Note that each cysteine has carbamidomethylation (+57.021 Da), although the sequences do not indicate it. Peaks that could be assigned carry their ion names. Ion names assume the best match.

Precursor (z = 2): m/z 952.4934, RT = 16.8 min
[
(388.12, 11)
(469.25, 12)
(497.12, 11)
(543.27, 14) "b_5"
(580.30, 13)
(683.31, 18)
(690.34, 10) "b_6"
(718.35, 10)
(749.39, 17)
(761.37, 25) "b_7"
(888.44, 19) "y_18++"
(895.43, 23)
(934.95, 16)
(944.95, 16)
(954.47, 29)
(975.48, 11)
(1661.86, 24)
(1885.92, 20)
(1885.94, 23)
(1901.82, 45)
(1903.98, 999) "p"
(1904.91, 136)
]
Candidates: {"KN[Deamidated]GLEFAPQAVAVTGTGSR": "very low, 35%"}
Neutral mass: 1902.972 Da

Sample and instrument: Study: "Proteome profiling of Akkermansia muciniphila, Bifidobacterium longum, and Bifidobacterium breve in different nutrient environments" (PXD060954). Taxonomy: Akkermansia muciniphila ATCC BAA-835. The sample: strain: ATCC BAA-835; treatment: monoculture; medium: BHI base medium; material: cell pellet; time: 24 h. The sample was digested using trypsin. MS instrument: timsTOF Pro.